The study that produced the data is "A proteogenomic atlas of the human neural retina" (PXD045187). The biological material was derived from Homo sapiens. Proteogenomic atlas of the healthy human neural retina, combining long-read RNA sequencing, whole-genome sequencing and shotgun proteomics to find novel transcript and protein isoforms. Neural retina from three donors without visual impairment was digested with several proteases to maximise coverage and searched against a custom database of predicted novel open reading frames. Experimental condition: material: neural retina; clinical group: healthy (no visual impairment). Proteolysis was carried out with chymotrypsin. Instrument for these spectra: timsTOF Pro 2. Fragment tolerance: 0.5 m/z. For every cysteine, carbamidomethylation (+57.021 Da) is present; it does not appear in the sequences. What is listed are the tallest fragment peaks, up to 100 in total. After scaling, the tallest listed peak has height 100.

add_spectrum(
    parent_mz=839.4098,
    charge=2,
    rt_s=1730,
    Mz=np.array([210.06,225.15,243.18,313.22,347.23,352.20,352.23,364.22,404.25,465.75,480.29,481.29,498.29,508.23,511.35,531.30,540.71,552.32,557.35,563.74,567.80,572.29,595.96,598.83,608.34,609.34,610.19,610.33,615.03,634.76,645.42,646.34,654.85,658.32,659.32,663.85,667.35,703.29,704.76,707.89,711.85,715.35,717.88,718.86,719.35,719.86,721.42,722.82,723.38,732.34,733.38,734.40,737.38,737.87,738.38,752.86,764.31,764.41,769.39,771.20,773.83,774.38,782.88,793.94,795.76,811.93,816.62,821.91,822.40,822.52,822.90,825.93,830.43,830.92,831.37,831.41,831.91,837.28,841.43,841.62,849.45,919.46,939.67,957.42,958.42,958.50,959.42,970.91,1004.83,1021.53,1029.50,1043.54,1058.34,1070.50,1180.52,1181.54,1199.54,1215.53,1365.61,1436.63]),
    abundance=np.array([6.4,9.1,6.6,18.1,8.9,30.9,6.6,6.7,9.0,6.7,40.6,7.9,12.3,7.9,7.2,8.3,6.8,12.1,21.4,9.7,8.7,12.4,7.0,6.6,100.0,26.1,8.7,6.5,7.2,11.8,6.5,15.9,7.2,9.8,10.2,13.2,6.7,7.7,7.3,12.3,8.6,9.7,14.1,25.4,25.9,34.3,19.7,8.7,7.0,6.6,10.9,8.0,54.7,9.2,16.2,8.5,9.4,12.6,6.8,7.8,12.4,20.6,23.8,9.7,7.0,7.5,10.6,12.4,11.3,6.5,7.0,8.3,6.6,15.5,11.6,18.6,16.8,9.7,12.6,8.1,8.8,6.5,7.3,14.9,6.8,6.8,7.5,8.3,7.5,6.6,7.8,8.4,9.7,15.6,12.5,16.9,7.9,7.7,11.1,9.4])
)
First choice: IQAGQCGNQIGAKFW 50%; or LQAGQCGNQIGAKFW 50%
These differ only by I and L, which have the same mass.
Fragment assignments for the first candidate: 352.20 y(2)+ | 480.29 y(3)+ | 608.34 y(5)+ | 721.42 y(6)+ | 849.45 y(7)+ | 1365.61 y(12)+ | 1436.63 y(13)+ | 718.86 y(13)++ | 782.88 y(14)++ | 313.22 b(3)+ | 498.29 b(5)+ | 658.32 b(6)+ | 715.35 b(7)+ | 957.42 b(9)+ | 1070.50 b(10)+ | 737.38 b(14)++ | 225.15 b(2)-NH3+ | 1181.54 b(12)-NH3+ | 1180.52 y(10)+ or b(12)-H2O+ | 830.43 precursor-H2O++ | 609.34 y(5)+ isotope | 958.42 b(9)+ isotope